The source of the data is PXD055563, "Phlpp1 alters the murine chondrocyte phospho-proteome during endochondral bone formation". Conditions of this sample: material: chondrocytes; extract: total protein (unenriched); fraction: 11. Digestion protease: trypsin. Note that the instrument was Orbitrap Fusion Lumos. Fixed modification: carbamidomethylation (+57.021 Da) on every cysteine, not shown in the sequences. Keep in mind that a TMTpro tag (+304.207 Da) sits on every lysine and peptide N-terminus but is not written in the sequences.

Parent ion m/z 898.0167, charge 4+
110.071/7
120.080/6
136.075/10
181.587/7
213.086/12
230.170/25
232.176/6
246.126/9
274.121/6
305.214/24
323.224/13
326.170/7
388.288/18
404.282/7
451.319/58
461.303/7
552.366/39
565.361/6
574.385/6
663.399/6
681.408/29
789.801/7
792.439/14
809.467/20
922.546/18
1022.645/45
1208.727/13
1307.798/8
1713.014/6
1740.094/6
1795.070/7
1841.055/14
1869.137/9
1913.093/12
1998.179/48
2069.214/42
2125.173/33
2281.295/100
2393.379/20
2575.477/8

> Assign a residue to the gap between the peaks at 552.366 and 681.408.
The gap equals 129.042 and corresponds to glutamate (E), which has a residue mass of 129.043.

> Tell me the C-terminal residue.
Residue: lysine (K).

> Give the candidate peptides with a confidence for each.
KGLDWVKEEAPDILCLQETK (0.99)

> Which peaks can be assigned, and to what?
451.319 [y1]; 552.366 [y2]; 681.408 [y3]; 809.467 [y4]; 922.546 [y5]; 1022.645 [b4]; 1208.727 [b5]; 1307.798 [b6]; 1740.094 [b7]; 1869.137 [b8]; 1998.179 [b9]; 2069.214 [b10]; 2281.295 [b12]; 663.399 [y3-H2O]; 792.439 [y4-NH3]; 213.086 [internal-PD]; 246.126 [internal-LC-CO]; 274.121 [internal-LC]; 326.170 [internal-PDI]; 305.214 [whole tag]

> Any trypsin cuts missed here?
The number of missed sites is 2: after K1 and K7.

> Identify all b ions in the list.
b4, b5, b6, b7, b8, b9, b10 and b12.